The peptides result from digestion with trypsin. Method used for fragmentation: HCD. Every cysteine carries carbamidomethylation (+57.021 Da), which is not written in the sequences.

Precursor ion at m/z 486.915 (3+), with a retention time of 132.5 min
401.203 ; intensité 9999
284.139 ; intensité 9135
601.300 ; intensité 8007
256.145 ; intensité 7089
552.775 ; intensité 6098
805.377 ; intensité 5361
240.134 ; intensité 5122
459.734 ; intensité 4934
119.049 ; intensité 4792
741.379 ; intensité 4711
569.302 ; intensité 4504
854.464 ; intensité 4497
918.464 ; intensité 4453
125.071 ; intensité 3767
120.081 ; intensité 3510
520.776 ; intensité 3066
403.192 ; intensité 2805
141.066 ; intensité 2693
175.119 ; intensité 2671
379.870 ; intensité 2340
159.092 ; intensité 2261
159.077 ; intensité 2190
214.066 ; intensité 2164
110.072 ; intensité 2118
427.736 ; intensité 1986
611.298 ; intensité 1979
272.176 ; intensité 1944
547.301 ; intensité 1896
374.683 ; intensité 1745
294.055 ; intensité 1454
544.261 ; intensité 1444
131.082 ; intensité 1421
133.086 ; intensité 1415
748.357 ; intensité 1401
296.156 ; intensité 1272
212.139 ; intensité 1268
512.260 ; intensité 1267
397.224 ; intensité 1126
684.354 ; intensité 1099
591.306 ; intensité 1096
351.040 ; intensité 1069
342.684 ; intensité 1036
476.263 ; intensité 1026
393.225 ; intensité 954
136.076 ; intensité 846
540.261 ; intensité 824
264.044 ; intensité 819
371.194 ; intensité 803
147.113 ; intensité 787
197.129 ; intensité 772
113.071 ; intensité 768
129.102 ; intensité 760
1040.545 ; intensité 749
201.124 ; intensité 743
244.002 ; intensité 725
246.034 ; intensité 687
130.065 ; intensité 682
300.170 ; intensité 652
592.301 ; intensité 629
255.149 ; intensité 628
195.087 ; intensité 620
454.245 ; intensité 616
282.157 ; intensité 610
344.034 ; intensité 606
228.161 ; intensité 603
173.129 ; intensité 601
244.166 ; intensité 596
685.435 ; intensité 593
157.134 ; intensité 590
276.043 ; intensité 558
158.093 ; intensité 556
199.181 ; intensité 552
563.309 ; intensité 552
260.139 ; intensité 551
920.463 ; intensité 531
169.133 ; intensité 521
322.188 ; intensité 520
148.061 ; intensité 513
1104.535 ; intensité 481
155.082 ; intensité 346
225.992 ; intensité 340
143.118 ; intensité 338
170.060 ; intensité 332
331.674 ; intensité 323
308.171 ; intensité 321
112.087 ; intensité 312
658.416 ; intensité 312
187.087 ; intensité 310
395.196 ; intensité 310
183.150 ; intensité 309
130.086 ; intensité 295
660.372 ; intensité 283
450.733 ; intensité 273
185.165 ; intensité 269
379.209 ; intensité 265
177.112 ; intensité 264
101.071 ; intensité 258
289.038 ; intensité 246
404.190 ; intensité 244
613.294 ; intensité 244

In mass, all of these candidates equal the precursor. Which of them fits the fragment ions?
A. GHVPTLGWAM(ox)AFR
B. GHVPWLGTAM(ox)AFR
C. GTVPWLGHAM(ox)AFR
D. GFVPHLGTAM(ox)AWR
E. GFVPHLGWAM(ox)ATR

C, namely GTVPWLGHAM(ox)AFR. How many b and y ions match? 6 for A, 6 for B, 15 for C, 1 for D and 2 for E.

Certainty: 99%
Matched peaks:
  175.119 y1
  322.188 y2
  393.225 y3
  540.261 y4
  611.298 y5
  748.357 y6
  374.683 y6++
  805.377 y7
  403.192 y7++
  918.464 y8
  459.734 y8++
  1104.535 y9
  552.775 y9++
  601.300 y10++
  401.203 y10+++
  159.077 b2
  158.093 y1-NH3
  476.263 y4-CH4SO
  547.301 y5-CH4SO
  684.354 y6-CH4SO
  342.684 y6-CH4SO++
  741.379 y7-CH4SO
  371.194 y7-CH4SO++
  854.464 y8-CH4SO
  427.736 y8-CH4SO++
  1040.545 y9-CH4SO
  520.776 y9-CH4SO++
  544.261 y9-NH3++
  569.302 y10-CH4SO++
  141.066 b2-H2O
  240.134 b3-H2O
  131.082 a2
  308.171 int(LGH)
  379.209 int(LGHA)
  397.224 int(PWL)
  454.245 int(PWLG)
  591.306 int(PWLGH)
  110.072 imm(H)
  112.087 imm(R-NH3)
  120.081 imm(F)
  159.092 imm(W)